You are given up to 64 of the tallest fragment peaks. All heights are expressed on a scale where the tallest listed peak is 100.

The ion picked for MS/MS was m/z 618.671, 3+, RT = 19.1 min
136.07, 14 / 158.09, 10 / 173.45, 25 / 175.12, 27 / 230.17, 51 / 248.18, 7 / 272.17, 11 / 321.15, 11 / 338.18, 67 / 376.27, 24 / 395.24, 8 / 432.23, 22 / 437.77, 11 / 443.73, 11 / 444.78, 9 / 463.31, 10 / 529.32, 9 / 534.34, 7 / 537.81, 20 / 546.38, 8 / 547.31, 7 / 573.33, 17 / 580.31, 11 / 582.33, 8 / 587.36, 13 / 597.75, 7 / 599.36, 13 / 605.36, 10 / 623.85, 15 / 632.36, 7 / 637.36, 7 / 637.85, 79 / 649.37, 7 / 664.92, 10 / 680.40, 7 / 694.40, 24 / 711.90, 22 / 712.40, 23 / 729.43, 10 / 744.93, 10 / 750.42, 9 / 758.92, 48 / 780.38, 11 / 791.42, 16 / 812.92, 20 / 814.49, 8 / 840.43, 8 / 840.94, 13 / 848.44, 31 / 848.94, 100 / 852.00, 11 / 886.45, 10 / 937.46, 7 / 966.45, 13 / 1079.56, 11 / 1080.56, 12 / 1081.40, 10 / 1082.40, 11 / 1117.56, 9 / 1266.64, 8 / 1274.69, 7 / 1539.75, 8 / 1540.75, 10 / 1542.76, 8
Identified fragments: 175.12: y1 +R, 338.18: y2 +Y, 580.31: y4 +IE, 780.38: y6 +AE, 966.45: y8 +GE, 711.90: y10(2+) +K[TMT6plex]V, 432.23: b2 +[TMT6plex]-SD, 395.24: b3(2+) +K[TMT6plex], 444.78: b4(2+) +V, 537.81: b6(2+) +GE, 573.33: b7(2+) +A, 1274.69: b8 +E, 637.85: b8(2+), 694.40: b9(2+) +I, 758.92: b10(2+) +E, 840.43: b11(2+) +Y, 158.09: y1-NH3, 321.15: y2-NH3, 136.07: immonium Y, 230.17: whole tag, 712.40: y10(2+) 13C, 840.94: b11(2+) 13C
Top candidate: [TMT6plex]-SDK[TMT6plex]VGEAEIEYR (prob. 0.99)
Mods: a TMT 6/10/11-plex tag on the N-terminus and a TMT 6/10/11-plex tag on K3 | Elemental formula: C75[13C]8H134N18[15N]2O27 | Theoretical neutral mass: 1852.9936 Da | Explained intensity: 48% | Backbone bonds with an ion: 9 of 11 | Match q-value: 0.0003

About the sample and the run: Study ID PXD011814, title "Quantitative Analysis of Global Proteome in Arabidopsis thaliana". Species of origin: Arabidopsis thaliana. Experimental condition: material: seedling. The digesting enzyme was trypsin. The peptide ions were fragmented by HCD; the mass spectrometer was Q Exactive.